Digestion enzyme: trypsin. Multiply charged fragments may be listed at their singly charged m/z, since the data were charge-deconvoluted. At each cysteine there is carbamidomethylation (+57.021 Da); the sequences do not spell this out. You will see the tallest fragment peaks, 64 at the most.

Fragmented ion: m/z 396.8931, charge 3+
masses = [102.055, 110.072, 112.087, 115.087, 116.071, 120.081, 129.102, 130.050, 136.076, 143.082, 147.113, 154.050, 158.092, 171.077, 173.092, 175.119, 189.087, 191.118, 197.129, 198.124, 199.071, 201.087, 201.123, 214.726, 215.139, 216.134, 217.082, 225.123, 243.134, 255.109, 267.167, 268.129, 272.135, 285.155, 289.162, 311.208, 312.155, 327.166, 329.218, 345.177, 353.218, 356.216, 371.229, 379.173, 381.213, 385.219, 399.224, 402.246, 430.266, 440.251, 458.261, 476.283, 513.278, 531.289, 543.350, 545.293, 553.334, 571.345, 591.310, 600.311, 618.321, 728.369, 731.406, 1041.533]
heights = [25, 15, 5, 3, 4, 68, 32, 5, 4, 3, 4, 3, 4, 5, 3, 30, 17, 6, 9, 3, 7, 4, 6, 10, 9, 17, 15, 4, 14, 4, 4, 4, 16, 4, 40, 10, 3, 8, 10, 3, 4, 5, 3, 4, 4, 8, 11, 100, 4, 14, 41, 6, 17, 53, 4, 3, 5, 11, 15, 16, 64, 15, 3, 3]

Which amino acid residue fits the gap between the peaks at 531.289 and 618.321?
Peak-to-peak difference 87.032; matches serine (S), residue mass 87.032.

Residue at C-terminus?
That is arginine (R).

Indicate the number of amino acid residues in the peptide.
The peptide is 10 residues long.

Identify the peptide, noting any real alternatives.
#1 SKIEISELNR - fairly confident

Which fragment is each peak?
  102.06 Imm-E
  112.09 Imm-R-NH3
  158.09 y1-NH3
  175.12 y1
  189.09 int. SE-CO
  198.12 b2-H2O
  199.07 int. SE-H2O
  201.12 int. IS
  215.14 int. IE-CO
  216.13 b2
  217.08 int. SE
  225.12 int. IE-H2O
  243.13 int. IE
  272.14 y2-NH3
  289.16 y2
  311.21 b3-H2O
  329.22 b3
  353.22 int. KIE-H2O
  356.22 int. IEI
  371.23 int. KIE
  385.22 y3-NH3
  402.25 y3
  430.27 a4
  440.25 b4-H2O
  458.26 b4
  513.28 y4-H2O
  531.29 y4
  543.35 a5
  553.33 b5-H2O
  571.35 b5
  600.31 y5-H2O
  618.32 y5
  731.41 y6

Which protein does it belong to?
Keratin, type II cytoskeletal 1 (KRT1, P04264, Homo sapiens), residues 394 to 403.

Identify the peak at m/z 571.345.
m/z 571.345: b5, the first 5 residues (SKIEI), charge 1+.

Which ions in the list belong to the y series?
y1, y2, y3, y4, y5 and y6.

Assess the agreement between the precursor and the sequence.
m/z (calc) = 396.8909; error = +5.4 ppm.